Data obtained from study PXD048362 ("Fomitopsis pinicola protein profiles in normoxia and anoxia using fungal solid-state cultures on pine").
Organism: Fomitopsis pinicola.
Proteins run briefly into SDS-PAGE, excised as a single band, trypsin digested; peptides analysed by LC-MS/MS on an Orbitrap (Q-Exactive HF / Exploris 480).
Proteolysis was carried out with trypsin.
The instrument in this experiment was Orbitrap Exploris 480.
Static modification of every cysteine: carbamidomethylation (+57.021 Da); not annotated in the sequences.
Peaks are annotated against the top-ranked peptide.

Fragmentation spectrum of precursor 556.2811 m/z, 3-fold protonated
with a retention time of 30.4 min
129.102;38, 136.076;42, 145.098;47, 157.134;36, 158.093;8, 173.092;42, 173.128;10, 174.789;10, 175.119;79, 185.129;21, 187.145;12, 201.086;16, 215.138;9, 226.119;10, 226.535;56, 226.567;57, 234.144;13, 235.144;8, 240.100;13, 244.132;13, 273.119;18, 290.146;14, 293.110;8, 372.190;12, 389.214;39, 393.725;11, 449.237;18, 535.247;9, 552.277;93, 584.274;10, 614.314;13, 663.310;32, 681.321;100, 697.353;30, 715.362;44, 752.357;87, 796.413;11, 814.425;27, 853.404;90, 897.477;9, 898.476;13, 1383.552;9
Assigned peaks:
ion	m/z
y1 +R	175.119
y2 +D	290.146
y3 +V	389.214
y4 +Y	552.277
y5 +E	681.321
y6 +A	752.357
y7 +T	853.404
b2 +LA	185.129
b6	614.314
b7 +T	715.362
b8 +V	814.425
y1-NH3	158.093
y2-NH3	273.119
y3-NH3	372.190
y4-NH3	535.247
y5-H2O	663.310
b7-H2O	697.353
b8-H2O	796.413
b9-H2O^2	449.237
a2	157.134
int TA-CO	145.098
int TA	173.092
int AE	201.086
int EY	293.110
imm Y	136.076
Match: LADKGETVTAEYVDR
Confidence: 99%
Modifications: none; Chemical formula: C71H115N19O27; Precursor error: +0.3 ppm; Backbone bonds with an ion: 10 of 14; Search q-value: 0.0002; From protein: malate synthase (FOMPIDRAFT_1021806, S8FTN2); Location: 463-477